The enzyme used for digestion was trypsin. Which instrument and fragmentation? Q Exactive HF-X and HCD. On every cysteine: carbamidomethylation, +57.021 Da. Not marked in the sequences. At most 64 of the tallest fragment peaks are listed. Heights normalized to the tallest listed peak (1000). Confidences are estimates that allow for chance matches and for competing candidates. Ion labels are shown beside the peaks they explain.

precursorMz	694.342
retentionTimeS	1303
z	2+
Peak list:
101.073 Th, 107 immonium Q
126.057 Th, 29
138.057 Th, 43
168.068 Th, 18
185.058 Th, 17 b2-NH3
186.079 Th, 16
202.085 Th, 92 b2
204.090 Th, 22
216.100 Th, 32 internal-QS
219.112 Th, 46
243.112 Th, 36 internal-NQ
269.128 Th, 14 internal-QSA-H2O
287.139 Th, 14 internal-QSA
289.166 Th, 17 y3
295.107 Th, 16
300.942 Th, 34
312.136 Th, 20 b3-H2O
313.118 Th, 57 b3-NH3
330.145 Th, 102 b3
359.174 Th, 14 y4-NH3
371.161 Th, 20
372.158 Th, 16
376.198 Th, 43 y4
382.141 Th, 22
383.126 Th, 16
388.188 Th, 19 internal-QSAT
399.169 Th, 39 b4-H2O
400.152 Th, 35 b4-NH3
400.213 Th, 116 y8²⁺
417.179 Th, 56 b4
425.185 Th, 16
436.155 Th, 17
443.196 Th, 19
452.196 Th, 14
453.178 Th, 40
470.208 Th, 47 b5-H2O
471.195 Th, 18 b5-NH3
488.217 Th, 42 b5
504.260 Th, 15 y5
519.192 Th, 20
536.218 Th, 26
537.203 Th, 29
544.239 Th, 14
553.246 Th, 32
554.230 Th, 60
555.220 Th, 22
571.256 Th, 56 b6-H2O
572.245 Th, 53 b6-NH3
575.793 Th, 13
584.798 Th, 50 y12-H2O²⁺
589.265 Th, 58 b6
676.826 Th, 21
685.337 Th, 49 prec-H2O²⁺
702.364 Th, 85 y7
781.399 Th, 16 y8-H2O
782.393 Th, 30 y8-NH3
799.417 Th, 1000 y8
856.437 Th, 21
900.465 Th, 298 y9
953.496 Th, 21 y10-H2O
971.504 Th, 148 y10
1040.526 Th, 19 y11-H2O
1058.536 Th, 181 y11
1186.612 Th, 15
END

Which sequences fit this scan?
SNQSATPPTQSGGR
Confidence: 99%

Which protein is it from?
ATP-dependent Clp protease ATP-binding subunit (CKN69_08040, A0A5F0MEA2, Carnobacterium divergens), residues 73 to 86; the same sequence is also encoded elsewhere (other genes: 1).

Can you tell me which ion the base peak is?
The ion at m/z 799.417 is y8, corresponding to the last 8 residues (PPTQSGGR), charge 1+.